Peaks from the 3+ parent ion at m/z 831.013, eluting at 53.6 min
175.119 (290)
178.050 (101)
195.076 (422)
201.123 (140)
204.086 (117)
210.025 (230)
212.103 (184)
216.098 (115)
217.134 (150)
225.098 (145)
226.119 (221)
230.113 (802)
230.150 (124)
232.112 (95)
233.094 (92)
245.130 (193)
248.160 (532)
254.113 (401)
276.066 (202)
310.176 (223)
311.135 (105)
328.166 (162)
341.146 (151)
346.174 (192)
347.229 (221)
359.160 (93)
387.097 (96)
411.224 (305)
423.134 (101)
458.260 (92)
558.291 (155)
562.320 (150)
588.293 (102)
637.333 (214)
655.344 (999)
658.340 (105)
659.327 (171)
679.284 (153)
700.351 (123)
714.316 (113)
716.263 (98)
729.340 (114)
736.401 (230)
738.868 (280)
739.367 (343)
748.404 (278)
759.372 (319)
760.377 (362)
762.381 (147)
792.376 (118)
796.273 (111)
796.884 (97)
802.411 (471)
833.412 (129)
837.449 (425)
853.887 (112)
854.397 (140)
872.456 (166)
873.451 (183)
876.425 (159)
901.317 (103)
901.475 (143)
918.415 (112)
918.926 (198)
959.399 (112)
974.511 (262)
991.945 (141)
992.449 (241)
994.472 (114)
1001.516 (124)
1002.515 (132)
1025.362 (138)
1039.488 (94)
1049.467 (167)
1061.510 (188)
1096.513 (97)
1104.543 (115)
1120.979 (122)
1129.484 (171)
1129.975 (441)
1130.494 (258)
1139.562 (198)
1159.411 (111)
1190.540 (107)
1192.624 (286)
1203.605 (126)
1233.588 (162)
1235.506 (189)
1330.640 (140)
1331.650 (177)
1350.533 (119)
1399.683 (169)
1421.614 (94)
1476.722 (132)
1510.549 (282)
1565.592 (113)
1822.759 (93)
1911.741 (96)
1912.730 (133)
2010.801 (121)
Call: DK[+27.9949]SSEESHEDEEC[+57.0215]VFPFTYK
Assignment confidence: speculative
Competing matches: DKS[+27.9949]SEESHEDEEC[+57.0215]VFPFTYK - speculative; [+27.9949]-DKSSEESHEDEEC[+57.0215]VFPFTYK - speculative
The doubt is over which residue is modified.
Neutral mass: 2490.017 Da
Annotation, assuming the first:
y(5)	655.344
y(6)	802.411
b(2)-H2O	254.113
y(3)	411.224
y(2)	310.176
y(5)-H2O	637.333
y(8)	1061.510
y(4)	558.291
b(3)-H2O	341.146
y(7)	901.475

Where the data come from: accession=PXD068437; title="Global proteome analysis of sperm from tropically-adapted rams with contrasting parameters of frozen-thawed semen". Species of origin: Ovis aries. Label-free shotgun proteomics of sperm from tropically adapted hair rams classified as high or low semen freezability based on the loss of post-thaw motility. Each ram contributed two pooled sperm samples, from odd- and even-numbered collection days, each run in technical duplicate. The aim was to find proteins linked to sperm cryotolerance. Recorded for this sample: strain: hair sheep. The proteins were cleaved with trypsin. Which instrument? Q Exactive Plus.